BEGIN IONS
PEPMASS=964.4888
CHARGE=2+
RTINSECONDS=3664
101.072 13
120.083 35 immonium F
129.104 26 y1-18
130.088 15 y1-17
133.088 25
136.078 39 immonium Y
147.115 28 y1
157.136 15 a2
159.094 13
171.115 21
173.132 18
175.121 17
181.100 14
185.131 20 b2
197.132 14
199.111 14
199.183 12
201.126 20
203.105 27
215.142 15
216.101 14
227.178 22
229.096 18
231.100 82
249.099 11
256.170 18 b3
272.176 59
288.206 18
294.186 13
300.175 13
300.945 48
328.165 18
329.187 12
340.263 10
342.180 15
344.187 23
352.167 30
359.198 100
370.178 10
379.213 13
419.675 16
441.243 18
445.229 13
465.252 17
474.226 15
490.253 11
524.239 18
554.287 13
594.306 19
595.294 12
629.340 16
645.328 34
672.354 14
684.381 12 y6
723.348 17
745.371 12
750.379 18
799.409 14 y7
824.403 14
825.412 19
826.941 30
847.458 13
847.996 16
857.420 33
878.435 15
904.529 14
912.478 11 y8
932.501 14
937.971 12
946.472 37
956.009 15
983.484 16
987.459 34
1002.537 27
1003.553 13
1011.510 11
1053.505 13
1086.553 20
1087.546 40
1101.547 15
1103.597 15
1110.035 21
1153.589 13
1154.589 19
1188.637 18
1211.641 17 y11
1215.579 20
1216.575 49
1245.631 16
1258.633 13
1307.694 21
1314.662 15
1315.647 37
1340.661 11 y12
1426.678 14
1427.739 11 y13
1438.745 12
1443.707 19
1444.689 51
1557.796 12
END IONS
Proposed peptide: ALAMNSEGELIDYFGGLK
Probability correct: 0.90
Other candidates: none
Modifications: none
Molecular formula: C86H134N20O28S
Mass error: +12.1 ppm
Explained intensity: 13%
Backbone bonds with an ion: 9 of 17
Protein match: CCA-adding enzyme (cca, A0A7Z8G4R5)
Location: 120-137
Organism: Carnobacterium divergens
Observed mass: 1926.963 Da
Specificity: one end was not made by the enzyme

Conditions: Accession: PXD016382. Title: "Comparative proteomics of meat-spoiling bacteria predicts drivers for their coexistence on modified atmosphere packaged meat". Conditions of this sample: material: bacterial cells; medium: meat simulation medium; time: exponential growth phase. The sample was digested using trypsin. Instrument used: Q Exactive HF-X. Fragmentation used: HCD.